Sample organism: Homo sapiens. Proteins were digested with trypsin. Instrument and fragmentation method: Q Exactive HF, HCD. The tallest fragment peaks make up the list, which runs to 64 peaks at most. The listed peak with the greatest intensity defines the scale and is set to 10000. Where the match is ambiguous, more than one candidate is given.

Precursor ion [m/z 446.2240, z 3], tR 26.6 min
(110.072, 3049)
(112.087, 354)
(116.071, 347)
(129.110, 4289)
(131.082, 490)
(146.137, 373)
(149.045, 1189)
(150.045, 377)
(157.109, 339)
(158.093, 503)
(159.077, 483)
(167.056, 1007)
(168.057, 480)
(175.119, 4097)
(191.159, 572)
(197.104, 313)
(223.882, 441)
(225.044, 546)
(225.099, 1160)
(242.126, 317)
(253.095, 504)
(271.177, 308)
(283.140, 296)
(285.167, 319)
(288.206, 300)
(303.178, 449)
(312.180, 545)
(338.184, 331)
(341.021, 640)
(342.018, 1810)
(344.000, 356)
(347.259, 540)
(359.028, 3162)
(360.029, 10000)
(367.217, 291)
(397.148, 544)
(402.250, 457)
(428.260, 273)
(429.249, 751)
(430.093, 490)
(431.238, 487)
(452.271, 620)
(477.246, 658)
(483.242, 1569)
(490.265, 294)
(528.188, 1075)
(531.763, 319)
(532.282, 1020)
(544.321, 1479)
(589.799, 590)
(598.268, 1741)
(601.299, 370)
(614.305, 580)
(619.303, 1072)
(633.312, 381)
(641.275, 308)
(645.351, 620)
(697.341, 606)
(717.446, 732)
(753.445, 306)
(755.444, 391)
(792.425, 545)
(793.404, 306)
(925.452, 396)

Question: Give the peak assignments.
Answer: {"175.119": "y1", "110.072": "immonium H", "532.282": "y9++", "452.271": "y8++", "645.351": "y5-NH3", "589.799": "y10++", "158.093": "y1-NH3", "131.082": "a2", "159.077": "b2", "633.312": "y11++", "112.087": "immonium R-NH3", "157.109": "y1-H2O", "367.217": "y6++"}

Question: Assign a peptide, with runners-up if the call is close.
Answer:
- ASDC(cam)GLAPHRPR, probability 0.98